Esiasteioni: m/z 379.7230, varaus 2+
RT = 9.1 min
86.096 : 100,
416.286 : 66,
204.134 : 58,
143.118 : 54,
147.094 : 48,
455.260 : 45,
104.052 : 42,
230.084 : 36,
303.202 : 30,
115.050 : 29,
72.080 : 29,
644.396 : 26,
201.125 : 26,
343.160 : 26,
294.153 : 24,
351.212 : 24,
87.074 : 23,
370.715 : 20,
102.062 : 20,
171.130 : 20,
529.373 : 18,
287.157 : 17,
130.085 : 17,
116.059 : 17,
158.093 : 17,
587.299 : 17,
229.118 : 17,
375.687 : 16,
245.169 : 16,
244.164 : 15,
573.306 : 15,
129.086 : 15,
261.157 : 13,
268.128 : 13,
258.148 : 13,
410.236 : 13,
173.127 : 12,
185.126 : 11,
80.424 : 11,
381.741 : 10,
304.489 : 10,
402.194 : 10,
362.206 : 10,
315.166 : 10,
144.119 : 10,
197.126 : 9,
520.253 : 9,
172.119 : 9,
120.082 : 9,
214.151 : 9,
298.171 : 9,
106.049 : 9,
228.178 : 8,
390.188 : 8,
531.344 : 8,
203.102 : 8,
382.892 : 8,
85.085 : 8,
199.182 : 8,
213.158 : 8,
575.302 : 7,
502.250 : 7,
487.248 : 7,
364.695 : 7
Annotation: 204.13 y2, 303.20 y3, 416.29 y4, 529.37 y5, 644.40 y6, 351.21 y7++, 115.05 b2, 343.16 b4, 130.09 y1-NH3, 315.17 a4, 370.72 precursor-H2O++, 72.08 imm. V, 86.10 imm. L/I
Proposed sequence: GGDILVGK
Confidence: 99%
Modified residues: none
Monoisotopic mass: 757.4334 Da
Precursor error: -2.6 ppm
Bonds covered: 6 of 7
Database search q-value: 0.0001
Source protein: DNA-directed RNA polymerase subunit beta (rpoB, G4STM5)
Observed mass: 757.431 Da
Residues whose order the peaks leave open: G7-K8

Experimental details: Sample from Methylotuvimicrobium alcaliphilum 20Z. Sample conditions: material: cells; medium: Pi medium with methane. The proteins had been digested by trypsin. The spectra were recorded on 6550 iFunnel Q-TOF LC/MS.